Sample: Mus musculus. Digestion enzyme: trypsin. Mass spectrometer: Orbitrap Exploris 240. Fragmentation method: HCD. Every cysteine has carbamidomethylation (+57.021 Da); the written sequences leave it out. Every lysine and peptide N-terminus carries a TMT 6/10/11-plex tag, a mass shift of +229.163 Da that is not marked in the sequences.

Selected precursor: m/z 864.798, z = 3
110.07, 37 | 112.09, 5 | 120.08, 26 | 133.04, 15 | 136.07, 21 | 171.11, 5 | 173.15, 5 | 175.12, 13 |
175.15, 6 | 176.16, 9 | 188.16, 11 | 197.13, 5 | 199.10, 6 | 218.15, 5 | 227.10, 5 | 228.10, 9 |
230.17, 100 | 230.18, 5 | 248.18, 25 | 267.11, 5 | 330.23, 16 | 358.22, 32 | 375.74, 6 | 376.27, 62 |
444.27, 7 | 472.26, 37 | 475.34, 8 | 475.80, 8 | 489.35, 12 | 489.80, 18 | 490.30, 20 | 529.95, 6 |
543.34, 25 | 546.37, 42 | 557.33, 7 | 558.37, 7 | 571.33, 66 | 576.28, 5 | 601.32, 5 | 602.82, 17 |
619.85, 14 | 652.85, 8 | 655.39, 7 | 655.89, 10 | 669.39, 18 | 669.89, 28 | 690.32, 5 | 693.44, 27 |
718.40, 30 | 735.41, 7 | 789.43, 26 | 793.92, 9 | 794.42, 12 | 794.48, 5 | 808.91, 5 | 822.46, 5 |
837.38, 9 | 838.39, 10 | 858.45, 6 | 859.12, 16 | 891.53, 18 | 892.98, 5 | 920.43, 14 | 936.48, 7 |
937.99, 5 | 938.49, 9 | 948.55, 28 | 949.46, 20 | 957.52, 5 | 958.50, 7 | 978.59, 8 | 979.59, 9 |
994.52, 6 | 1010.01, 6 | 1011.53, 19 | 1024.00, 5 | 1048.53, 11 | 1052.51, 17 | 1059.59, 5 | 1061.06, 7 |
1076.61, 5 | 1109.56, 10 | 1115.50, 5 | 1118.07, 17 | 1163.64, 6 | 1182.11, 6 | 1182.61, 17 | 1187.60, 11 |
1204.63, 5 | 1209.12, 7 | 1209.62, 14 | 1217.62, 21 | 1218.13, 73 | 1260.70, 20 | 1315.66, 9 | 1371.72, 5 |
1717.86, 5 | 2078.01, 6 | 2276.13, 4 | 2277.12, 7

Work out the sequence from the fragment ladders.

Taking the precursor at m/z 864.798 with its charge of 3+, we get a neutral mass of 2591.372 Da.

The y series goes from the C-terminus, and its starting value is water plus a proton (19.018):
y1 376.27: +357.25 = K(+229.16)
y2 489.35: +113.08 = L/I
y3 546.37: +57.02 = G
y4 693.44: +147.07 = F
y5 794.48: +101.04 = T
y6 891.53: +97.05 = P
y7 948.55: +57.02 = G
y8 1076.61: +128.06 = Q
y9 1163.64: +87.03 = S
y10 1260.70: +97.06 = P
Last y ion to MH+: 1331.68 = a gap of unknown composition

The b series is read from the N-terminus and starts from a proton (1.007):
b1 358.22: +357.21 = Q with the terminal +229.16
b2 472.26: +114.04 = N
b3 571.33: +99.07 = V
b4 718.40: +147.07 = F
b5 789.43: +71.03 = A
b6 949.46: +160.03 = C(+57.02)
b7 1048.53: +99.07 = V
b8 1204.63: +156.10 = R

b 1204.63 plus y 1260.70 differs from the neutral mass plus two protons by 128.06 = Q

QNVFACVRQPSQGPTFGIK matches; calculated mass 2591.405 Da. The ladders do not distinguish L from I.

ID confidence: secure
Ions assigned: y1 376.27 | y2 489.35 | y3 546.37 | y4 693.44 | y5 794.48 | y6 891.53 | y7 948.55 | y8 1076.61 | y9 1163.64 | y10 1260.70 | y13^2+ 822.46 | y15^2+ 937.99 | y16^2+ 1011.53 | y17^2+ 1061.06 | y18^2+ 1118.07 | b1 358.22 | b2 472.26 | b3 571.33 | b4 718.40 | b5 789.43 | b6 949.46 | b7 1048.53 | b8 1204.63 | b8^2+ 602.82 | b16^2+ 1024.00 | b17^2+ 1052.51 | y8-NH3 1059.59 | y11-NH3 1371.72 | y18-NH3^2+ 1109.56 | b8-NH3 1187.60 | b9-NH3 1315.66 | a1 330.23 | a2 444.27 | a3 543.34 | precursor-NH3^3+ 859.12 | GI internal 171.11 | PT internal 199.10 | immonium R-NH3 112.09 | immonium F 120.08 | immonium C(cam) 133.04 | cleaved tag 230.17 | y15^2+ 13C 938.49